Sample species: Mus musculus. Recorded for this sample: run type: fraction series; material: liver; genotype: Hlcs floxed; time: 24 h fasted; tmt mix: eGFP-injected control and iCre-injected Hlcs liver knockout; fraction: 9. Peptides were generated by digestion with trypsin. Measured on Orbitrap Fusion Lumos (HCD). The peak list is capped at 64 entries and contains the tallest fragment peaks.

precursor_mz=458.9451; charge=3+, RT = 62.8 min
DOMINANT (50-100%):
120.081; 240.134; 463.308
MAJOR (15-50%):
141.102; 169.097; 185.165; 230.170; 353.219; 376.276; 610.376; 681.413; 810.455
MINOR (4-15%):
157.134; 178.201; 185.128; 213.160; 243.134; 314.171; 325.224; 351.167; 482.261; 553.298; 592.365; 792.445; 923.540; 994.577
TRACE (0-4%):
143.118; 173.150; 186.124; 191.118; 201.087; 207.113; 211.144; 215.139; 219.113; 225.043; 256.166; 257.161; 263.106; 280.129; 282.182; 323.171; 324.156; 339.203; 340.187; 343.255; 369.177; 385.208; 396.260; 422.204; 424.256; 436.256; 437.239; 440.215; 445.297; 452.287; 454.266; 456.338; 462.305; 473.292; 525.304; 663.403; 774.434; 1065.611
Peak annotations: 120.081 [Imm-F]; 141.102 [PA-CO internal]; 157.134 [AL-CO internal]; 169.097 [PA internal]; 185.128 [AL internal]; 185.165 [a2]; 191.118 [AF-CO internal]; 201.087 [EA internal]; 211.144 [IP internal]; 213.160 [b2]; 215.139 [LE-CO internal]; 219.113 [AF internal]; 230.170 [intact tag]; 240.134 [PAA internal]; 243.134 [LE internal]; 256.166 [AAL internal]; 282.182 [IPA internal]; 314.171 [ALE internal]; 353.219 [IPAA internal]; 376.276 [y1]; 385.208 [AALE internal]; 445.297 [y2-H2O]; 452.287 [b5]; 463.308 [y2]; 482.261 [PAALE internal]; 553.298 [PAALEA internal]; 592.365 [y3-H2O]; 610.376 [y3]; 663.403 [y4-H2O]; 681.413 [y4]; 792.445 [y5-H2O]; 810.455 [y5]; 923.540 [y6]; 994.577 [y7]; 1065.611 [y8]
Candidate sequences:
  VIPAALEAFSK(tmt)	confident, 99%
Formula: C62[13C]4H108N13[15N]O17
Calculated monoisotopic mass: 1373.8121 Da
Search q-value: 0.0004
Protein: Haloacid dehalogenase-like hydrolase domain-containing 5 (Hdhd5, Q91WM2)
Protein's organism: Mus musculus